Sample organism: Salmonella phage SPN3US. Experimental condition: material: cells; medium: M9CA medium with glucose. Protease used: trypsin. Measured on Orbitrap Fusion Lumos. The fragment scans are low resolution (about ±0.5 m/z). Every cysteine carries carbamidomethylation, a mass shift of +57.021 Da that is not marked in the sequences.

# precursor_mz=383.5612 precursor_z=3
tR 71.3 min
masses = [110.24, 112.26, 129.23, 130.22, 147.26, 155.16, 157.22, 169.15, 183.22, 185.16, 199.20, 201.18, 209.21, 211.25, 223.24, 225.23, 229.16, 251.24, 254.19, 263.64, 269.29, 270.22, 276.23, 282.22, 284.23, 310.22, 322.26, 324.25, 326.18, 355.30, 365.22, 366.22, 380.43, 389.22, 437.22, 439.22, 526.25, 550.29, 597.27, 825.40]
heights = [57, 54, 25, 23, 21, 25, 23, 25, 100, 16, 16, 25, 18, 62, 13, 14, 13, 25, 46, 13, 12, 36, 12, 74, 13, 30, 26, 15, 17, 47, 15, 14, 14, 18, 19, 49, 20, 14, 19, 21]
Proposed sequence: [+26.0157]-IALDLAHLEK
P(correct): 0.80
Measured neutral mass: 1147.662 Da
What each peak is: 110.24 immonium H | 183.22 a_2+ | 211.25 b_2+ | 263.64 y_4++ | 324.25 b_3+ | 389.22 y_3+ | 437.22 b_8++ | 439.22 b_4+ | 526.25 y_4+ | 597.27 y_5+ | 825.40 y_7+